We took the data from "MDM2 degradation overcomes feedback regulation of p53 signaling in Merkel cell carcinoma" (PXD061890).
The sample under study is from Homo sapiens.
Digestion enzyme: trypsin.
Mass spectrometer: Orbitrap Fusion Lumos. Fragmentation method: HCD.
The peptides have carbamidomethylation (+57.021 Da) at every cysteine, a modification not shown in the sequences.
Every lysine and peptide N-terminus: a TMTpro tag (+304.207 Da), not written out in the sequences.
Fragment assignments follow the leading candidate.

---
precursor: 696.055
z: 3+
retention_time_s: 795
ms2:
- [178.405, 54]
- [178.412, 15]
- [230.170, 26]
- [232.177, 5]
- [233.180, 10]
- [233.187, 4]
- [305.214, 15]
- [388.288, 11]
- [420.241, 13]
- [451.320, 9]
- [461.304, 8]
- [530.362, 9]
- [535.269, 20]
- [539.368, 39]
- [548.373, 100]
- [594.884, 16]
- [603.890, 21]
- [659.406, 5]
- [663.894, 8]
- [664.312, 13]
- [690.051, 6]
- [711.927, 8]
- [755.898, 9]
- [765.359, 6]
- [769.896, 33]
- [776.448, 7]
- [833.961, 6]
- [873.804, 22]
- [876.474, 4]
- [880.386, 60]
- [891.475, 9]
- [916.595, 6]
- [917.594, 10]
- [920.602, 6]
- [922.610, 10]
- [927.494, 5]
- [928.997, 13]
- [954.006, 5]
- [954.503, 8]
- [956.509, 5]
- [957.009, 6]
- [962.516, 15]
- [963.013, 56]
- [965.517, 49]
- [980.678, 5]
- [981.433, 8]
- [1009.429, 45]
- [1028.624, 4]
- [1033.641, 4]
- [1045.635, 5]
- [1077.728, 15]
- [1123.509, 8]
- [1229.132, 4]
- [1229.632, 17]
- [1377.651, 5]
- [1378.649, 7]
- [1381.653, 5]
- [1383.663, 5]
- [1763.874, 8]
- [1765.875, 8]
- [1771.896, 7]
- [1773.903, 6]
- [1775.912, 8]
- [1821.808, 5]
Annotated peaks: 305.21 -> intact tag; 420.24 -> b1; 451.32 -> y1; 530.36 -> y2-H2O; 535.27 -> b2; 539.37 -> y4++; 548.37 -> y2; 594.88 -> y5-H2O++; 603.89 -> y5++; 659.41 -> internal-EPK; 664.31 -> b3; 690.05 -> p-H2O+++; 711.93 -> y7++; 765.36 -> b4; 769.90 -> b8++; 776.45 -> y8++; 833.96 -> y9++; 880.39 -> b5; 980.68 -> y3; 981.43 -> a6; 1009.43 -> b6; 1077.73 -> y4
Plausible peptides:
1. DDETDEPKPK	almost certain
Modified residues: only the fixed ones | Formula: C72[13C]21H151N15[15N]6O31 | Cleavages seen: 9 of 9 | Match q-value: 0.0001 | From protein: Cell division cycle and apoptosis regulator protein 1 (CCAR1, Q8IX12) | Residues: 819-828 | Organism: Homo sapiens | Stretches of unproven order: none